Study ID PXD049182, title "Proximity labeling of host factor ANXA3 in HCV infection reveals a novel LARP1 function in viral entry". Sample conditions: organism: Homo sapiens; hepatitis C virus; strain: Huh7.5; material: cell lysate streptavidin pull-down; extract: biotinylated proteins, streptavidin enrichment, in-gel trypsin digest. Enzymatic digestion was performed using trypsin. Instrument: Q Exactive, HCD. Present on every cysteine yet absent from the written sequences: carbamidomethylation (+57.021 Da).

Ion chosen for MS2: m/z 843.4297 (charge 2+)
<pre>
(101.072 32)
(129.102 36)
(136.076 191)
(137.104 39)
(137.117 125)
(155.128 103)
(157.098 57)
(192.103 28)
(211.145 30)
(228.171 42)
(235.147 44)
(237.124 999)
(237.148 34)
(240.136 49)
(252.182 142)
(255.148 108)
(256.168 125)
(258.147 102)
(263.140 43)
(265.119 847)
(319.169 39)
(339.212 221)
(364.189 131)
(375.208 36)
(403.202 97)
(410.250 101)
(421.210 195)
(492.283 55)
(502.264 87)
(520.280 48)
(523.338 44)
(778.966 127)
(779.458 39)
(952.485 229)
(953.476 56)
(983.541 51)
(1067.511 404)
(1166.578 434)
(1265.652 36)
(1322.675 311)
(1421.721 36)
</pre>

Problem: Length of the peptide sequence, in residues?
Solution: Peptide length = 16 residues.

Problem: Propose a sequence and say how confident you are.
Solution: TYVGVVDGENELASPK[Label:13C(6)15N(2)] (0.99)

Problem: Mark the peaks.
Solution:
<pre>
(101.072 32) n/a
(129.102 36) internal VG-CO
(136.076 191) imm. Y
(137.104 39) n/a
(137.117 125) y(1)-H2O
(155.128 103) y(1)
(157.098 57) internal VG
(192.103 28) n/a
(211.145 30) n/a
(228.171 42) n/a
(235.147 44) internal YV-CO
(237.124 999) a(2)
(237.148 34) n/a
(240.136 49) n/a
(252.182 142) y(2)
(255.148 108) n/a
(256.168 125) internal VGV
(258.147 102) n/a
(263.140 43) internal YV
(265.119 847) b(2)
(319.169 39) n/a
(339.212 221) y(3)
(364.189 131) b(3)
(375.208 36) n/a
(403.202 97) b(4)-H2O
(410.250 101) y(4)
(421.210 195) b(4)
(492.283 55) a(5)
(502.264 87) b(5)-H2O
(520.280 48) b(5)
(523.338 44) y(5)
(778.966 127) n/a
(779.458 39) n/a
(952.485 229) y(9)
(953.476 56) n/a
(983.541 51) n/a
(1067.511 404) y(10)
(1166.578 434) y(11)
(1265.652 36) y(12)
(1322.675 311) y(13)
(1421.721 36) n/a
</pre>

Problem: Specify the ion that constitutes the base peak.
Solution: At m/z 237.124 the ion is a(2), which denotes the first 2 residues (TY), charge 1+, minus CO.